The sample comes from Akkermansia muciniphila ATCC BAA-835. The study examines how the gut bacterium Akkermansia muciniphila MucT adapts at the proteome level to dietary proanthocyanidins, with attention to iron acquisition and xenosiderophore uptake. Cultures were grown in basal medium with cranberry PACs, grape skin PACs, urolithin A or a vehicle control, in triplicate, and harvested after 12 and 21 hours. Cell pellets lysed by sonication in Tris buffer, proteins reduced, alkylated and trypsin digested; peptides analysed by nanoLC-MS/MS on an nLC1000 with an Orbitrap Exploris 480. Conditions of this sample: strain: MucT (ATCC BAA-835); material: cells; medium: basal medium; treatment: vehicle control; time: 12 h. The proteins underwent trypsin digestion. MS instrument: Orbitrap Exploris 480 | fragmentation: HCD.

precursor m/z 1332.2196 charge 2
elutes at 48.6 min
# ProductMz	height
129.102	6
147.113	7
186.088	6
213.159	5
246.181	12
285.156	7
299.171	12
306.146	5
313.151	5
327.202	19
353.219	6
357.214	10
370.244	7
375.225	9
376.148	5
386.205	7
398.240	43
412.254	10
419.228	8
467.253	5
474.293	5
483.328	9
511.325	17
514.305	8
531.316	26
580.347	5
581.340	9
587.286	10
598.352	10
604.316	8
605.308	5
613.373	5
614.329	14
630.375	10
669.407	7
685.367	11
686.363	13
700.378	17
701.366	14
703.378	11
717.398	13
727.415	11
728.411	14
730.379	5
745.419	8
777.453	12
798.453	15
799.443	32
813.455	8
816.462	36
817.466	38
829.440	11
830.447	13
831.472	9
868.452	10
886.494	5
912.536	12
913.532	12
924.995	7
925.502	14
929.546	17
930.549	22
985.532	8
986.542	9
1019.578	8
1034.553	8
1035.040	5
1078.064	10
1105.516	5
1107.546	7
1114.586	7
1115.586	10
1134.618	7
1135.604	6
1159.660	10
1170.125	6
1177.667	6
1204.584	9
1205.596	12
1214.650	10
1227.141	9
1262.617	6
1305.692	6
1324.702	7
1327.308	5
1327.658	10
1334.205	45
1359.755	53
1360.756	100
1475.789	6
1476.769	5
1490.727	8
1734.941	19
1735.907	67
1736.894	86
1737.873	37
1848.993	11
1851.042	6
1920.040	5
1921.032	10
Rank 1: LVNALSFALPYDPKDLEFVGVEVK
Certainty: 99%
Alternative assignments: -
Modifications: none | Formula: C126H195N27O36 | Share of listed intensity explained: 32% | Taxon: Akkermansia muciniphila | Measured neutral mass: 2662.425 Da
Peak annotations: 129.102 = y1-H2O, 147.113 = y1, 213.159 = b2, 246.181 = y2, 285.156 = VNA internal, 299.171 = NAL internal, 306.146 = SFA internal, 327.202 = b3, 357.214 = y3-H2O, 370.244 = a4, 375.225 = y3, 376.148 = PYD internal, 386.205 = NALS internal, 398.240 = b4, 419.228 = ALSF internal, 474.293 = y4, 483.328 = a5, 511.325 = b5, 531.316 = y5, 580.347 = b6-H2O, 598.352 = b6, 727.415 = b7-H2O, 730.379 = PKDLEF internal, 745.419 = b7, 777.453 = y7, 798.453 = b8-H2O, 799.443 = b8-NH3, 816.462 = b8, 929.546 = b9, 1019.578 = y9, 1134.618 = y10, 1359.755 = y12